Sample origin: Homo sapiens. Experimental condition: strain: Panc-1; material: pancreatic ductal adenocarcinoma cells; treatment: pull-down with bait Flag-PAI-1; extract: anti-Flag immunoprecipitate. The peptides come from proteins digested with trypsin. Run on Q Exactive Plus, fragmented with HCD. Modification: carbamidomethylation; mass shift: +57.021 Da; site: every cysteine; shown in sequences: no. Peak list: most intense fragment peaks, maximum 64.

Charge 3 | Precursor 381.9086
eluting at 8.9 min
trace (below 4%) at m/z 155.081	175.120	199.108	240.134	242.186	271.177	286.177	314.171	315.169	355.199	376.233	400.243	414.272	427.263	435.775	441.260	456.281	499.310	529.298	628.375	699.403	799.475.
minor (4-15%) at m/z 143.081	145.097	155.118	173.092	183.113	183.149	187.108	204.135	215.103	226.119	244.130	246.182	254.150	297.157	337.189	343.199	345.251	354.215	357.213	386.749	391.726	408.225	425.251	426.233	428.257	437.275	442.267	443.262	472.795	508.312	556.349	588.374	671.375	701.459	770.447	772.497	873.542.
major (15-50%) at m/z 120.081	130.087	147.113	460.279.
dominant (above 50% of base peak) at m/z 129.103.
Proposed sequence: KAATALKDVVK
Assignment confidence: near certain
Modifications: none | Molecular formula: C51H94N14O15 | Error: +1.5 ppm | Share of listed intensity explained: 80% | Backbone bonds with an ion: 10 of 10 | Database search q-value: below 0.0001 | Protein match: Protein disulfide-isomerase A6 (PDIA6, Q15084) | Protein's organism: Homo sapiens | Measured neutral mass: 1142.704 Da | Order not shown by the fragments: none
Assignments: y1-H2O at 129.103, y1-NH3 at 130.087, int. AA at 143.081, int. AT-CO at 145.097, y1 at 147.113, int. AT-H2O at 155.081, int. AT at 173.092, b2-NH3 at 183.113, int. DV-CO at 187.108, int. DV at 215.103, int. LK at 242.186, int. KD at 244.130, y2 at 246.182, b3-NH3 at 254.150, b3 at 271.177, y5-NH3 2+ at 286.177, int. DVV at 314.171, int. AATA at 315.169, int. KDV at 343.199, y3 at 345.251, b4-H2O at 354.215, b4-NH3 at 355.199, int. LKD at 357.213, p-NH3 3+ at 376.233, y7 2+ at 386.749, b8-NH3 2+ at 391.726, b8 2+ at 400.243, int. TALK at 414.272, b5-H2O at 425.251, b5-NH3 at 426.233, y8 2+ at 437.275, b9-NH3 2+ at 441.260, y4-H2O at 442.267, b5 at 443.262, int. LKDV at 456.281, y4 at 460.279, y9 2+ at 472.795, b10 2+ at 499.310, y10 2+ at 508.312, b6 at 556.349, y5 at 588.374, y6 at 701.459, y7 at 772.497, b8 at 799.475, y8 at 873.542